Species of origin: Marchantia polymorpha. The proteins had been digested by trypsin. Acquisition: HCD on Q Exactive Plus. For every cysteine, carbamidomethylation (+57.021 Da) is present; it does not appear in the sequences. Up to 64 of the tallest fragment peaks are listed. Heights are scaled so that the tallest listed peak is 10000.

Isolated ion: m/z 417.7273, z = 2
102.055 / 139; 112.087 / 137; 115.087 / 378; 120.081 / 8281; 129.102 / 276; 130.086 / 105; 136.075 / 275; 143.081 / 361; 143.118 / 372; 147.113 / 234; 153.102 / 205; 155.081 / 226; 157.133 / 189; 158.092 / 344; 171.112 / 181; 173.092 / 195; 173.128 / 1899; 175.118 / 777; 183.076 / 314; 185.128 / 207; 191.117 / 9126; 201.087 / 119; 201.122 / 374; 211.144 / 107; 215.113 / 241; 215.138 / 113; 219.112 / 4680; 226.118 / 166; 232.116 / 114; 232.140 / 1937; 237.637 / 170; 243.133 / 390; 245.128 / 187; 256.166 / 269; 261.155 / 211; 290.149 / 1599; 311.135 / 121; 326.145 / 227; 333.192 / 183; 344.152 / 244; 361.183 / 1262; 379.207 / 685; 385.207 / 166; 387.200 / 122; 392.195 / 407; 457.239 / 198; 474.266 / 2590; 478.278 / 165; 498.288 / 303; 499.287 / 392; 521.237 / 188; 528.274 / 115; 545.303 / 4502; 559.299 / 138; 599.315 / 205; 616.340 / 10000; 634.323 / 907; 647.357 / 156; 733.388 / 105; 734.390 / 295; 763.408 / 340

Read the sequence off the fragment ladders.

Neutral mass 833.440 Da (precursor m/z 417.7273, 2+).

y series, read from the C-terminus, beginning at water plus a proton (19.018):
y1 175.118: +156.100 = R
y2 232.140: +57.022 = G
y? 545.303: +313.163 = a gap, not read here
y? 616.340: +71.037 = A
y? 763.408: +147.068 = F
Interval from the last y ion to the full peptide (MH+): 71.04 = A

Here is the b series, read from the N-terminus and starting from a proton (1.007):
b2 219.112: +218.105 = perhaps A + F (order unknown)
b3 290.149: +71.037 = A
b4 361.183: +71.034 = A
b5 474.266: +113.083 = L/I
Between the last b ion and the whole peptide (MH+ - H2O): 342.17 = perhaps R + W (order unknown)

Between the cleavages of b 474.266 and y 232.140, by the precursor mass: 129.05 = E

For the matched peptide, AFAALEGR, the calculated mass is 833.440 Da. The masses do not tell L from I, so that choice is not read from the ladders.

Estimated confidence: very high, 99%
Fragment ions: 175.118 = y1, 232.140 = y2, 237.637 = y4++, 545.303 = y5, 616.340 = y6, 763.408 = y7, 219.112 = b2, 290.149 = b3, 361.183 = b4, 474.266 = b5, 158.092 = y1-NH3, 215.113 = y2-NH3, 344.152 = y3-NH3, 457.239 = y4-NH3, 528.274 = y5-NH3, 599.315 = y6-NH3, 191.117 = a2, 333.192 = a4, 115.087 = int AA-CO, 143.081 = int AA, 157.133 = int AL-CO, 185.128 = int AL, 215.138 = int LE-CO, 243.133 = int LE, 256.166 = int AAL, 385.207 = int AALE, 102.055 = E immonium, 112.087 = R-NH3 immonium, 120.081 = F immonium